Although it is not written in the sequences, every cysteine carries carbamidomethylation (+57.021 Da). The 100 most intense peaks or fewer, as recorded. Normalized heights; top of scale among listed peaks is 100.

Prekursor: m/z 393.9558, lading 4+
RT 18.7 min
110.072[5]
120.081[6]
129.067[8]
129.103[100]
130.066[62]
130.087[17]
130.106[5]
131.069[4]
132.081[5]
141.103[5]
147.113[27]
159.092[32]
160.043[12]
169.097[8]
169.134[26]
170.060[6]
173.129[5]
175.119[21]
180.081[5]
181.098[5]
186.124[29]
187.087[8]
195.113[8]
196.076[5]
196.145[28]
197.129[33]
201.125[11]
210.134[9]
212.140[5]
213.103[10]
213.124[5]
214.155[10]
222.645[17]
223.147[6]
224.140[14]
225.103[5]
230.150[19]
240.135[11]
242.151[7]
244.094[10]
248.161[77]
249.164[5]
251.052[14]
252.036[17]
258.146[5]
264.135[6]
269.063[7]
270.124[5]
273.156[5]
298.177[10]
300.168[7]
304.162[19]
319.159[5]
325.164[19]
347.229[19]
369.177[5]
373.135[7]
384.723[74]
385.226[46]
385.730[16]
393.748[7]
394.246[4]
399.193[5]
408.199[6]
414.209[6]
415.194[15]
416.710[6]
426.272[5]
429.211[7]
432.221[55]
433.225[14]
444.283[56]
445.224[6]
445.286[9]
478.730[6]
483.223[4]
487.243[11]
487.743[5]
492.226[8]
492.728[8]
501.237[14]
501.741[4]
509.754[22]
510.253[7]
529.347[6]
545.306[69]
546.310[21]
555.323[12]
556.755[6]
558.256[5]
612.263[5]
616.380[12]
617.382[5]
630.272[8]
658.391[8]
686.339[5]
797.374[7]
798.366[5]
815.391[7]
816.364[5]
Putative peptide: GKNEEKEWQPVTK - 0.99
Mods: none
Formula: C69H109N19O23
Theoretical neutral mass: 1571.7944 Da
Mass error: -0.2 ppm
Matched intensity: 36%
Backbone bonds with an ion: 10 of 12
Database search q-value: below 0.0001
Observed mass: 1571.794 Da
Assigned peaks: 129.103 (y1-H2O), 248.161 (y2), 444.283 (y4), 159.092 (imm(W)), 186.124 (b2), 147.113 (y1), 347.229 (y3), 230.150 (y2-H2O), 222.645 (y4++), 130.087 (y1-NH3), 501.237 (b8++), 298.177 (int. PVT), 445.286 (y4 isotope), 492.728 (b8-NH3++), 169.097 (b2-NH3), 429.211 (b4), 815.391 (b7), 373.135 (int. NEE), 300.168 (b3), 797.374 (b7-H2O), 556.755 (b9-NH3++), 408.199 (b7++), 223.147 (y4++ isotope), 249.164 (y2 isotope), 798.366 (b7-NH3), 558.256 (b5), 426.272 (y4-H2O), 130.106 (y1-H2O isotope), 399.193 (b7-H2O++), 501.741 (b8++ isotope)

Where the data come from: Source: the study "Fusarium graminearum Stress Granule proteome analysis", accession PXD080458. The sample comes from Fusarium graminearum. Recorded for this sample: extract: stress granule-enriched fraction. For digestion, trypsin was used. Analysis was carried out on Q Exactive.